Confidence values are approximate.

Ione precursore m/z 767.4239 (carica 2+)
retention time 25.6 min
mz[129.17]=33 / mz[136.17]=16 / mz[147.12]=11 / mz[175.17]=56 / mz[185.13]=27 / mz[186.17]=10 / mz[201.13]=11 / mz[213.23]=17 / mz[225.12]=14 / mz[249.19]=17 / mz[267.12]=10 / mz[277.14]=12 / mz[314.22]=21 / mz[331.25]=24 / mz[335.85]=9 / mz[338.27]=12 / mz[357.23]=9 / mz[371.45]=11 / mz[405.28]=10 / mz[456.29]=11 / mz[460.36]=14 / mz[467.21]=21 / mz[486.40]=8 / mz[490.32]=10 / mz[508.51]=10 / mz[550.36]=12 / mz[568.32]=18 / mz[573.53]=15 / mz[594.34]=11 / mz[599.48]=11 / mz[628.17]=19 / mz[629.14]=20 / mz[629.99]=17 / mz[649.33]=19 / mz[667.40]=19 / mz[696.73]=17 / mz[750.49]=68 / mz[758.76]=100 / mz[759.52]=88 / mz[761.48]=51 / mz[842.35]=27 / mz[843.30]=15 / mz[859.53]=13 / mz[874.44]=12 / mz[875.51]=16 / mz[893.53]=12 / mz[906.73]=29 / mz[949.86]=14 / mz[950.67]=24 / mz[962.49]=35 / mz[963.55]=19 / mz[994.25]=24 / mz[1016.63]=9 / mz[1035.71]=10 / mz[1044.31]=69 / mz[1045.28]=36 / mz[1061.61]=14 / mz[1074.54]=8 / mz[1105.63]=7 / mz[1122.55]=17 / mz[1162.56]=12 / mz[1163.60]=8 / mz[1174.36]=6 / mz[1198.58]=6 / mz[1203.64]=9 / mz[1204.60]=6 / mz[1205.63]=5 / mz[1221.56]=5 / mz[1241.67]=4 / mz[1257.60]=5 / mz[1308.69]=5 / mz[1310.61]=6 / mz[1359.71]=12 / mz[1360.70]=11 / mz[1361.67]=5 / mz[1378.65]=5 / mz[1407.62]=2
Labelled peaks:
y1 175.17
y2 331.25
y3 460.36
y8 1016.63
y11 1257.60
b2 277.14
b4 405.28
b7 761.48
b8 874.44
b10 1074.54
b11 1203.64
b12 1359.71
y2-NH3 314.22
a2 249.19
a5 490.32
precursor-H2O++ 758.76
Y immonium 136.17
b11 iso1 1204.60
b12 iso1 1360.70
Peptide candidates:
* LYAGLKDLAEERR, probability 99%
Molecular formula: C67H112N20O21
Error: +1.4 ppm
Matched intensity: 29%
Cleavages seen: 8 of 12
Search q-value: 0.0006
Protein match: Spectrin beta chain, non-erythrocytic 1 (Sptbn1, Q62261)
Residues: 1679-1691
Protein's organism: Mus musculus
Neutral mass: 1532.833 Da
Order taken from the database: L1-Y2, A3-G4, K6-D7, A9-E10

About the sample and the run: The analysed material came from Mus musculus. Sample details: strain: TX1072 female embryonic stem cell line or derived clone; material: embryonic stem cell nuclear extract; extract: anti-FLAG immunoprecipitation, on-bead digest. The enzyme used for digestion was trypsin. Fragmentation by HCD; spectra measured on Orbitrap Fusion. Expect fragment mass errors of up to 0.5 m/z.